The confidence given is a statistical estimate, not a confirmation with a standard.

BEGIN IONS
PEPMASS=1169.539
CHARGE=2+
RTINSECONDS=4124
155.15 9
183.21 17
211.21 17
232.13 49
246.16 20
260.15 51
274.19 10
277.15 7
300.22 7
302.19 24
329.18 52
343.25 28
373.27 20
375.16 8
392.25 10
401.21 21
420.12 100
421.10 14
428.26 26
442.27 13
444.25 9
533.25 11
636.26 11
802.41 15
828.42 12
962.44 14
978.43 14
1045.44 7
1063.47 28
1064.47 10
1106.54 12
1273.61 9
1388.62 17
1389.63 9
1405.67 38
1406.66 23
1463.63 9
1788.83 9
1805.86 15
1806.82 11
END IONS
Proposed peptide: C(cam)VC(cam)LPGFVPSDKPNYC(cam)TPLN
How sure: probable, 90%
Modified residues: carbamidomethylation on C1, carbamidomethylation on C3 and carbamidomethylation on C16
Molecular formula: C102H156N26O31S3
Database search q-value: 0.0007
Neutral mass: 2337.063 Da
Specificity: one end was not made by the enzyme
Residues whose order the peaks leave open: C1-V2, P5-V8, P9-D11, P13-C16, L19-N20
Interpreted peaks: 420.12 = b3, 260.15 = b2, 232.13 = a2, 1405.67 = y12, 343.25 = y3, 1406.66 = y12 isotope, 246.16 = y2, 1388.62 = y12-NH3, 1805.86 = y16, 978.43 = y8, 421.10 = b3 isotope, 1106.54 = y9, 533.25 = b4, 1806.82 = y16 isotope, 392.25 = a3, 1788.83 = y16-NH3, 1389.63 = y12-NH3 isotope, 444.25 = y4

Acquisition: The protease used was trypsin. Fragmentation technique: HCD. The fragment scans are low resolution (about ±0.5 m/z).